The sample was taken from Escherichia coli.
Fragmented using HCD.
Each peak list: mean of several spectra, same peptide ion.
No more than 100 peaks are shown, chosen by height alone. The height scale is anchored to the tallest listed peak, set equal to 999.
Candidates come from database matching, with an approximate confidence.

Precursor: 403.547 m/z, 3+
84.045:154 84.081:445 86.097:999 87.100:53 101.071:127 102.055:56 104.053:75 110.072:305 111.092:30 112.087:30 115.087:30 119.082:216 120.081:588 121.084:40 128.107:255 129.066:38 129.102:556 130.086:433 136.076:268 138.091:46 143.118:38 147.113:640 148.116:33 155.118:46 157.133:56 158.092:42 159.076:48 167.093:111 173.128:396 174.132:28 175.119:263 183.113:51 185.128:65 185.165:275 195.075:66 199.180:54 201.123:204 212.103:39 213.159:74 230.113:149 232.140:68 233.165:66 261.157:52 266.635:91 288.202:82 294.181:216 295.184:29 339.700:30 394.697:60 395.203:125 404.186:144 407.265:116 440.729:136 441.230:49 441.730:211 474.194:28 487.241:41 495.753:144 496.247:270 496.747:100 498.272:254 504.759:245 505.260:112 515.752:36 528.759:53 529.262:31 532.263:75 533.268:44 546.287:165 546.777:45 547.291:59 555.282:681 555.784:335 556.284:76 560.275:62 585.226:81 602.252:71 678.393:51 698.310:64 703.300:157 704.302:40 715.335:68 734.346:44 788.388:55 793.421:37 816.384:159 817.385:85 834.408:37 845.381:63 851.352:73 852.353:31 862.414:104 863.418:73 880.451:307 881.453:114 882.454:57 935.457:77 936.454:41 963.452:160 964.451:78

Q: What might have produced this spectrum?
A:
#1 VTQSDRDLFK [99%]

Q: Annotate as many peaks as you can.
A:
m/z 86.10: L/I immonium
m/z 555.28: y9++
m/z 147.11: y1
m/z 120.08: F immonium
m/z 129.10: y1-H2O
m/z 84.08: K-NH3 immonium
m/z 130.09: y1-NH3
m/z 173.13: a2
m/z 555.78: y9++ iso1
m/z 880.45: y7
m/z 496.25: y8-NH3++
m/z 504.76: y8++
m/z 294.18: y2
m/z 201.12: b2
m/z 84.05: Q-NH3 immonium
m/z 230.11: TQ internal
m/z 495.75: y8-H2O++
m/z 440.73: y7++
m/z 101.07: Q immonium
m/z 407.27: y3
m/z 881.45: y7 iso1
m/z 505.26: y8++ iso1
m/z 496.75: y8-NH3++ iso1
m/z 556.28: y9++ iso2
m/z 233.17: LF-CO internal
m/z 882.45: y7 iso2
m/z 87.10: L/I immonium iso1
m/z 261.16: LF internal
m/z 183.11: b2-H2O
m/z 678.39: y5
m/z 441.23: y7++ iso1
m/z 121.08: F immonium iso1
m/z 212.10: TQ-H2O internal
m/z 793.42: y6
m/z 148.12: y1 iso1
m/z 339.70: y5++
m/z 112.09: R-NH3 immonium
m/z 295.18: y2 iso1
m/z 474.19: SDRD internal
m/z 174.13: a2 iso1

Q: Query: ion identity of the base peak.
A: m/z 86.097 = L/I immonium; the immonium ion of leucine or isoleucine.

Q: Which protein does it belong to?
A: Chromosome partition protein MukB (mukB, P22523), residues 251 to 260.

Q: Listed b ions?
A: b2.